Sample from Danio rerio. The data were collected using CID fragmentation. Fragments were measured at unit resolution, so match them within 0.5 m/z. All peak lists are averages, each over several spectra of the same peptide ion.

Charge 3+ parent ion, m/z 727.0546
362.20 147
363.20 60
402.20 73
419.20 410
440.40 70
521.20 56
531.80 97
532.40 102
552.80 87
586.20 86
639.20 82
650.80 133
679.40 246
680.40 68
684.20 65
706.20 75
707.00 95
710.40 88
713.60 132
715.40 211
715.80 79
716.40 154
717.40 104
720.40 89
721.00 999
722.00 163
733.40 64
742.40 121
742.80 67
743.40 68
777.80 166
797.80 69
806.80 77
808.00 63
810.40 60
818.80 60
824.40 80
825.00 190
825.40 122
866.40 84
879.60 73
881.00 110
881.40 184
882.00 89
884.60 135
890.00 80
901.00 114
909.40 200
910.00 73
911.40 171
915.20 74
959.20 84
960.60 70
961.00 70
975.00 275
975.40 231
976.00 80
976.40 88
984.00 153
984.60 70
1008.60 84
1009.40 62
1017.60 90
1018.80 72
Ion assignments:
362.20 → y(3)
402.20 → y(4)-NH3
419.20 → y(4)
440.40 → y(8)²⁺
532.40 → y(5)
650.80 → b(12)²⁺
679.40 → y(6)
680.40 → y(6) isotope
721.00 → prec-H2O³⁺
824.40 → b(15)²⁺
879.60 → y(8)
881.00 → b(16)²⁺
884.60 → b(8)
909.40 → b(17)²⁺
984.00 → y(18)²⁺
1008.60 → y(9)
1009.40 → y(9) isotope
Possible peptides:
  VIENLDSLSSLESLFLGTNK - 0.90
Mods: none; Molecular formula: C96H159N23O34; Matched intensity: 39%; Bonds covered: 8 of 19; Protein match: Protein phosphatase 1 regulatory subunit 7 (ppp1r7, Q32PL1); Position in protein: 185-204